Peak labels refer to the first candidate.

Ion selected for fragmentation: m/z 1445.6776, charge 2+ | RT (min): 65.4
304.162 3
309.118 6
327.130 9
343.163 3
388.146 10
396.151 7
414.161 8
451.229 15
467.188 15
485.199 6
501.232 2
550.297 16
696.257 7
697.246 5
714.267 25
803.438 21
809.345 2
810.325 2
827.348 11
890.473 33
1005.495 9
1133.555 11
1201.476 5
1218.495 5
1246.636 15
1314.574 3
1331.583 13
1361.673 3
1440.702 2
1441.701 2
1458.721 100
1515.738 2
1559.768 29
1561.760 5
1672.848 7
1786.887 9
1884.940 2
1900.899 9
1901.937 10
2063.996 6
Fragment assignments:
| m/z | ion |
|---|---|
| 304.162 | y2 |
| 309.118 | b4-H2O |
| 327.130 | b4 |
| 343.163 | internal-NDL |
| 388.146 | internal-SAND |
| 396.151 | b5-H2O |
| 414.161 | b5 |
| 451.229 | y3 |
| 467.188 | b6-H2O |
| 485.199 | b6 |
| 550.297 | y4 |
| 696.257 | b8-H2O |
| 697.246 | b8-NH3 |
| 714.267 | b8 |
| 803.438 | y7 |
| 809.345 | b9-H2O |
| 810.325 | b9-NH3 |
| 827.348 | b9 |
| 890.473 | y8 |
| 1005.495 | y9 |
| 1133.555 | y10 |
| 1201.476 | b12-NH3 |
| 1218.495 | b12 |
| 1246.636 | y11 |
| 1331.583 | b13 |
| 1361.673 | y12 |
| 1440.702 | y13-H2O |
| 1441.701 | y13-NH3 |
| 1458.721 | y13 |
| 1559.768 | y14 |
| 1672.848 | y15 |
| 1786.887 | y16 |
| 2063.996 | y18 |
Potential peptides:
- AN(-nh3)SASANDLYNNLTPDLQDSPGVVFER [70%]
- anything else [30%]

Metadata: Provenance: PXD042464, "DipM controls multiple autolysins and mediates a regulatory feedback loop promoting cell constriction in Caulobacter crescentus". The sample material stems from Caulobacter vibrioides. The protein sample was treated with trypsin for digestion. Acquisition: HCD on Q Exactive Plus.